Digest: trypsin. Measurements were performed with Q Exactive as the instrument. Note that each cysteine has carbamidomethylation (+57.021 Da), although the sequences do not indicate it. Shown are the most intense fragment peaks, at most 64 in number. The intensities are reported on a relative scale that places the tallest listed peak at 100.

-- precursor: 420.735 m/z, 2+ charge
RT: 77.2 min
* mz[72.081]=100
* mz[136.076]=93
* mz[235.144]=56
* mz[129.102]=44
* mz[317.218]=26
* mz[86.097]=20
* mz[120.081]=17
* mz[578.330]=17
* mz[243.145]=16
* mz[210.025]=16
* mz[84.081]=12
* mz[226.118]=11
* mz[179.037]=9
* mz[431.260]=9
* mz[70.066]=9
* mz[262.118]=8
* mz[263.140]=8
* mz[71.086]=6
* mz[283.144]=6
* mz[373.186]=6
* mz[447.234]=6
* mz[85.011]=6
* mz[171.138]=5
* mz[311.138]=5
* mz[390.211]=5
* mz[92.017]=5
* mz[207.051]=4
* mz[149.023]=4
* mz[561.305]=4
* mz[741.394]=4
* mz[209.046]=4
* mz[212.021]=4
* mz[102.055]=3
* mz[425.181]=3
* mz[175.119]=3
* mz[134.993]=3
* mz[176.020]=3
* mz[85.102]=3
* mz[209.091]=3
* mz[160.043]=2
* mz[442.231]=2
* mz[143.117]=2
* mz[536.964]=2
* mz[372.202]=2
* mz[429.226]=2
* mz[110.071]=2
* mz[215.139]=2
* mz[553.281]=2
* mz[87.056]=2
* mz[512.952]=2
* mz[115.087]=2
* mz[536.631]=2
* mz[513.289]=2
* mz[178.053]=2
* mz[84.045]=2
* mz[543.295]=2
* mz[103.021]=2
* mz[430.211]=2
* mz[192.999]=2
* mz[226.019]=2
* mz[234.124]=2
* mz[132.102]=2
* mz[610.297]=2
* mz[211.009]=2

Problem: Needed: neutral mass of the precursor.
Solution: Computed: 839.455 Da. Method: (m/z − 1.00728) × 2.

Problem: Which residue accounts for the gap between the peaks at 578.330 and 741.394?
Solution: Gap: 163.064 | Match: tyrosine (Y) | Residue mass: 163.063

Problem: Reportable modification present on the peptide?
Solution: No, none to report.

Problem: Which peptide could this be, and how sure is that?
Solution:
1) VYFNKGL, very high

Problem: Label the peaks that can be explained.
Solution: 72.081: Imm-V, 84.081: Imm-K-17, 86.097: Imm-L/I, 87.056: Imm-N, 120.081: Imm-F, 132.102: y1, 136.076: Imm-Y, 234.124: internal FN-28, 235.144: a2, 243.145: internal NK, 262.118: internal FN, 263.140: b2, 283.144: internal YF-28, 311.138: internal YF, 317.218: y3, 390.211: internal FNK, 425.181: internal YFN, 431.260: y4, 447.234: internal FNKG, 561.305: y5-17, 578.330: y5, 741.394: y6

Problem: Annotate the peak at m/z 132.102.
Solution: m/z: 132.102 | Ion: y1 | Description: the last residue (L), charge 1+

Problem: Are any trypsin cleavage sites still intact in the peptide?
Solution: The peptide has 1, after K5.

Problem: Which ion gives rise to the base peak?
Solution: The signal at m/z 72.081 corresponds to Imm-V, namely the immonium ion of valine.